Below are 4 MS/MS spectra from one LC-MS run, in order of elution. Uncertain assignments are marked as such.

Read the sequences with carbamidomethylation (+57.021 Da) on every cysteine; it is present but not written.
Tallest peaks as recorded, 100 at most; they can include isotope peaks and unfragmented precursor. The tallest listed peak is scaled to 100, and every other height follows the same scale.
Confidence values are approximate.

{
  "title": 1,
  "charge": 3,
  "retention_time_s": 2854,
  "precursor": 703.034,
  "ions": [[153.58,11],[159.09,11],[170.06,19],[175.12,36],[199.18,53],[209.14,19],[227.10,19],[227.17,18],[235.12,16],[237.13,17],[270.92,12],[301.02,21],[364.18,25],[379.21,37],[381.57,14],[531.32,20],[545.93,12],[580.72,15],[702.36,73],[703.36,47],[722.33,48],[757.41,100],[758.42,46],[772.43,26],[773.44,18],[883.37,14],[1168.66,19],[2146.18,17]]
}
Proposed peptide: ILGAIHNNM[Oxidation]EQIPELKDR [0.60] or none of these [0.40]
Precursor neutral mass: 2106.080 Da
Identified fragments:
  175.12 y1
  199.18 a2
  227.10 int. PE
  227.17 b2
  379.21 y6^2
  531.32 y4
  757.41 y6
  758.42 y6 iso1

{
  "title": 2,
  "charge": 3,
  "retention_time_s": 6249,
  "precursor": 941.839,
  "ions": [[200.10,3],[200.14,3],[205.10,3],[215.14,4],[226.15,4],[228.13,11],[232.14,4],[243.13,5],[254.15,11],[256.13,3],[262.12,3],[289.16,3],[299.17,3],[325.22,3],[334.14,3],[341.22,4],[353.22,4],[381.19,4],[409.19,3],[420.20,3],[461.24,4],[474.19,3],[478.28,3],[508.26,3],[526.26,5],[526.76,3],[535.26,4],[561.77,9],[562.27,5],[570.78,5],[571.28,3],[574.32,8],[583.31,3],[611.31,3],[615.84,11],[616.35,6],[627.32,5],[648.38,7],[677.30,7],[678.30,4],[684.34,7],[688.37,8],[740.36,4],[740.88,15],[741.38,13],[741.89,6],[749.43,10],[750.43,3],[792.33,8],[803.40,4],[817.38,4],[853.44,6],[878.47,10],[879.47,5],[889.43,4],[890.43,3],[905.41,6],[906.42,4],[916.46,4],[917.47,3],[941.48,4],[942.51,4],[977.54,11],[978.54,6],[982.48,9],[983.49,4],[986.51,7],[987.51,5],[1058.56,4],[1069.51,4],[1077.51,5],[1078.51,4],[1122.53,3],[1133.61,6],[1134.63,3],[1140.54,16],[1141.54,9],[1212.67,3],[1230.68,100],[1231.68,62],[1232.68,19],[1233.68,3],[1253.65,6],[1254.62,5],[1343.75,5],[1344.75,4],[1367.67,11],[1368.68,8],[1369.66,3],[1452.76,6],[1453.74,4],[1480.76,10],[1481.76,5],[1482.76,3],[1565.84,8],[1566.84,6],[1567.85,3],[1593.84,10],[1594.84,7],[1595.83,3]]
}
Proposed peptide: IDRPEELESALNLIPGVVETGLFVGR [0.99]
Modifications: none | Chemical formula: C126H207N33O40 | Monoisotopic mass: 2822.5178 Da | Share of listed intensity explained: 78% | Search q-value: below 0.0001 | Precursor neutral mass: 2822.495 Da
Identified fragments:
  200.14 int. LN-28
  215.14 int. EL-28
  228.13 int. LN
  232.14 y2
  243.13 int. EL
  254.15 int. PGV
  299.17 int. ALN
  341.22 int. LNL
  353.22 int. PGVV
  478.28 y4
  526.26 b9-18^2
  526.76 b9-18^2 iso1
  535.26 b9^2
  561.77 b10-18^2
  562.27 b10-18^2 iso1
  570.78 b10^2
  571.28 b10^2 iso1
  574.32 y5-17
  583.31 int. PGVVET
  611.31 b5
  615.84 y12^2
  616.35 y12^2 iso1
  627.32 b11^2
  648.38 y6
  684.34 b12^2
  740.36 b6
  740.88 b13^2
  741.38 b13^2 iso1
  741.89 b13^2 iso2
  749.43 y7
  750.43 y7 iso1
  853.44 b7
  878.47 y8
  879.47 y8 iso1
  977.54 y9
  978.54 y9 iso1
  982.48 b8
  983.49 b8 iso1
  1069.51 b9
  1122.53 b10-18
  1133.61 y11
  1134.63 y11 iso1
  1140.54 b10
  1141.54 b10 iso1
  1212.67 y12-18
  1230.68 y12
  1231.68 y12 iso1
  1232.68 y12 iso2
  1233.68 y12 iso3
  1253.65 b11
  1343.75 y13
  1344.75 y13 iso1
  1367.67 b12
  1368.68 b12 iso1
  1452.76 a13
  1480.76 b13
  1481.76 b13 iso1
  1482.76 b13 iso2
  1565.84 a14
  1566.84 a14 iso1
  1593.84 b14
  1594.84 b14 iso1
  1595.83 b14 iso2

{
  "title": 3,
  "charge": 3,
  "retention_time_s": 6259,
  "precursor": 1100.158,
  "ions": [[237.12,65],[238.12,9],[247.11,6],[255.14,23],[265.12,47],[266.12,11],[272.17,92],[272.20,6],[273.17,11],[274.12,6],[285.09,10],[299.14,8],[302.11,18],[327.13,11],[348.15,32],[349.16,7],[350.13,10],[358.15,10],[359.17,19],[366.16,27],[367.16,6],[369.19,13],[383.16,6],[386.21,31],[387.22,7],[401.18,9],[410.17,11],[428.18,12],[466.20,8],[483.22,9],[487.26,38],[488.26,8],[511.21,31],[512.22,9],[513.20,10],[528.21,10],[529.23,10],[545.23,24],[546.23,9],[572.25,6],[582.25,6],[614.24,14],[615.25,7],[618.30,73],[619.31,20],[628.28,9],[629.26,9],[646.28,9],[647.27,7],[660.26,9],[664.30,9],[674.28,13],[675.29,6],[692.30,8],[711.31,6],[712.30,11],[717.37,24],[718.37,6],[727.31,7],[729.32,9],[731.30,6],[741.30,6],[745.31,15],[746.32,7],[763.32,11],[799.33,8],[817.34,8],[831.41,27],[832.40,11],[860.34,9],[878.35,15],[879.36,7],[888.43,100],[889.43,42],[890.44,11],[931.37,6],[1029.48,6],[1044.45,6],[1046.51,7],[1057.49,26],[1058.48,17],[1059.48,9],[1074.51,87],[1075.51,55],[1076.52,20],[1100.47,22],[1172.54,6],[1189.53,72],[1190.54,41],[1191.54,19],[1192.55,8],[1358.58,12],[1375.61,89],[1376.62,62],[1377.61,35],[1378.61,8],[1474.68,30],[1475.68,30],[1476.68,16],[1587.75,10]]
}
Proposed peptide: TYTYYADPFNGETTSLVWDWGNVMTNPR [0.99]
Modifications: none | Chemical formula: C150H208N36O47S | Monoisotopic mass: 3297.4713 Da | Share of listed intensity explained: 88% | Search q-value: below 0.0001 | Precursor neutral mass: 3297.452 Da
Identified fragments:
  237.12 a2
  238.12 a2 iso1
  247.11 b2-18
  255.14 y2-17
  265.12 b2
  266.12 b2 iso1
  272.17 y2
  273.17 y2 iso1
  274.12 int. WD-28
  299.14 int. YY-28
  302.11 int. WD
  327.13 int. YY
  348.15 b3-18
  349.16 b3-18 iso1
  350.13 int. YAD
  358.15 int. WGN
  359.17 int. PFN
  366.16 b3
  367.16 b3 iso1
  369.19 y3-17
  386.21 y3
  387.22 y3 iso1
  401.18 int. VWD
  410.17 int. YTY-18
  428.18 int. YTY
  487.26 y4
  488.26 y4 iso1
  511.21 b4-18
  512.22 b4-18 iso1
  513.20 int. YYAD
  529.23 b4
  545.23 int. PFNGE
  546.23 int. PFNGE iso1
  618.30 y5
  619.31 y5 iso1
  646.28 int. PFNGET
  664.30 a5
  674.28 b5-18
  675.29 b5-18 iso1
  692.30 b5
  717.37 y6
  718.37 y6 iso1
  745.31 b6-18
  746.32 b6-18 iso1
  763.32 b6
  831.41 y7
  860.34 b7-18
  878.35 b7
  879.36 b7 iso1
  888.43 y8
  889.43 y8 iso1
  890.44 y8 iso2
  1057.49 y9-17
  1058.48 y9-17 iso1
  1059.48 y9-17 iso2
  1074.51 y9
  1075.51 y9 iso1
  1076.52 y9 iso2
  1189.53 y10
  1190.54 y10 iso1
  1191.54 y10 iso2
  1192.55 y10 iso3
  1358.58 y11-17
  1375.61 y11
  1376.62 y11 iso1
  1377.61 y11 iso2
  1378.61 y11 iso3
  1474.68 y12
  1475.68 y12 iso1
  1476.68 y12 iso2
  1587.75 y13

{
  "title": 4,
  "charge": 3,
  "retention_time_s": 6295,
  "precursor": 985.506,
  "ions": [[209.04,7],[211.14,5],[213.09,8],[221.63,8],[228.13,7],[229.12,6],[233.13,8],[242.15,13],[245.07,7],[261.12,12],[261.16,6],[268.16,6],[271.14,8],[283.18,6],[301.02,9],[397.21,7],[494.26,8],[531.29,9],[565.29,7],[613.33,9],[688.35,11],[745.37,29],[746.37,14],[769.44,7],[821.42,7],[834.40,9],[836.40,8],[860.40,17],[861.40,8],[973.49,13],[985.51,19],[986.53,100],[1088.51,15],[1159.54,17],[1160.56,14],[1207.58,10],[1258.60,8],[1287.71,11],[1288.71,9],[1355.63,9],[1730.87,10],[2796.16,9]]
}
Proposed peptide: GALFAAPDPLAAEPYLVVADLDGGAQWAR [0.90]
Modifications: none | Chemical formula: C136H204N34O40 | Monoisotopic mass: 2953.4974 Da | Share of listed intensity explained: 49% | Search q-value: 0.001 | Precursor neutral mass: 2953.496 Da
Identified fragments:
  211.14 int. PL
  213.09 int. PD
  229.12 int. DL
  233.13 int. PY-28
  242.15 b3
  261.12 int. PY
  261.16 int. LF
  397.21 int. DPLA
  494.26 int. PDPLA
  531.29 b6
  565.29 int. PDPLAA
  688.35 y6
  745.37 y7
  746.37 y7 iso1
  860.40 y8
  861.40 y8 iso1
  973.49 y9
  985.51 precursor^3
  1088.51 y10
  1159.54 y11
  1258.60 y12
  1730.87 y16

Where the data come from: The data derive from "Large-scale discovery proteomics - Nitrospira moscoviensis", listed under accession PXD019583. This sample is of Nitrospira moscoviensis origin. The sample: run type: fraction series; strain: M-1; genome: NZ_CP011801.1; material: cells; medium: NOB mineral salts medium with nitrite; setting: membrane bioreactor, steady state; extract: soluble protein fraction, high pH reversed-phase fractionated; fraction: high pH fraction 6. The protein sample was treated with trypsin for digestion. Which instrument? Q Exactive.